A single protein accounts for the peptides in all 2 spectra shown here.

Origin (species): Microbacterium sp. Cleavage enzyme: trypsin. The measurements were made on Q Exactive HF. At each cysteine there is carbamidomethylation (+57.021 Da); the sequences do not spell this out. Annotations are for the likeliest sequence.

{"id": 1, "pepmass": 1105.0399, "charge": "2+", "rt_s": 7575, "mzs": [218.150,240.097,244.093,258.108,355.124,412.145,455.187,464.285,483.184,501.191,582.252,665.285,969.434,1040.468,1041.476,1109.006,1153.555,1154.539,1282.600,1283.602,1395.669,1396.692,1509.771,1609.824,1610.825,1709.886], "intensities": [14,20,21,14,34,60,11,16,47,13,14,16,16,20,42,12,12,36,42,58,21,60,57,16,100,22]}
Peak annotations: 218.150 = y2 +AK | 464.285 = y4 +FV | 969.434 = y8 | 1040.468 = y9 +A | 1153.555 = y10 +L | 1282.600 = y11 +E | 1395.669 = y12 +I | 1609.824 = y14 +TL | 258.108 = b2 +EQ | 501.191 = b5 +DGA | 240.097 = b2-H2O | 355.124 = b3-H2O | 412.145 = b4-H2O | 483.184 = b5-H2O | 582.252 = b6-H2O | 244.093 = QD internal | 1283.602 = y11 M+1
Rank 1: EQDGAVTLIELACETDFVAK [99%]

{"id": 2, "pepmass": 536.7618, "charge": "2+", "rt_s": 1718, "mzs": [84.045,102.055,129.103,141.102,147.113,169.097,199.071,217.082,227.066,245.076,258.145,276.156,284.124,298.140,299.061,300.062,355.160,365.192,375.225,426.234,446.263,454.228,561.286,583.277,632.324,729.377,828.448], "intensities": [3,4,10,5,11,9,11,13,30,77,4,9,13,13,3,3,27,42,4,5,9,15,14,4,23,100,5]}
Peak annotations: 147.113 = y1 +K | 276.156 = y2 +E | 375.225 = y3 +V | 446.263 = y4 +A | 561.286 = y5 +D | 632.324 = y6 +A | 729.377 = y7 +P | 365.192 = y7^2 | 828.448 = y8 +V | 245.076 = b2 +ED | 129.103 = y1-H2O | 258.145 = y2-H2O | 227.066 = b2-H2O | 102.055 = a1 | 217.082 = a2 | 141.102 = PA-CO internal | 169.097 = PA internal | 284.124 = PAD internal | 355.160 = PADA internal | 454.228 = PADAV internal | 84.045 = imm(E-H2O)
Rank 1: EDVPADAVEK [99%]

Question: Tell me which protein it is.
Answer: Translation elongation factor Ts (tsf, A0ACD4B1G6, Microbacterium maritypicum).

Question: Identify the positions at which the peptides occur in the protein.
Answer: EQDGAVTLIELACETDFVAK (66-85), EDVPADAVEK (196-205).

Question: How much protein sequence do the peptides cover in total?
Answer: The sequence coverage is 30 of 275 residues, equal to 11%.